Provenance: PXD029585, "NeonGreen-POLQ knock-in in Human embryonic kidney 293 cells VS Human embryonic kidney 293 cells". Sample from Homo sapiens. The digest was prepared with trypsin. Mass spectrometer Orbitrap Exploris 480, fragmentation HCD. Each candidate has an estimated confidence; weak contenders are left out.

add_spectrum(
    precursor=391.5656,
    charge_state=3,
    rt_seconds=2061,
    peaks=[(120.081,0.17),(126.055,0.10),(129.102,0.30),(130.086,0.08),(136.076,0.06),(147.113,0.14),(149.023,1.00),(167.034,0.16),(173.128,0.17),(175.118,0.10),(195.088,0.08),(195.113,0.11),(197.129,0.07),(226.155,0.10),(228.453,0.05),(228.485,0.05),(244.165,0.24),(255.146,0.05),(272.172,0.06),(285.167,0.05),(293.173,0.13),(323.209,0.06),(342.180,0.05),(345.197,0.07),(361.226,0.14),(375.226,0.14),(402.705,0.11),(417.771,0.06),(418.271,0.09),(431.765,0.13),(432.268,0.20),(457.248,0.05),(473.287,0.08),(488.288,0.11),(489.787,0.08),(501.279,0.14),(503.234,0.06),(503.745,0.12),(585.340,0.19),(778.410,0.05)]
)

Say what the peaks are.
y1 (147.113), y2 (244.165), y4 (488.288), y5 (585.340), y5(2+) (293.173), y9(2+) (489.787), b2 (195.113), y1-H2O (129.102), y1-NH3 (130.086), y2-H2O (226.155), int. PPK (323.209), int. PPF (342.180), imm(F) (120.081)

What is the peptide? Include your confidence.
  PPPPKAPPFPK, probability 0.99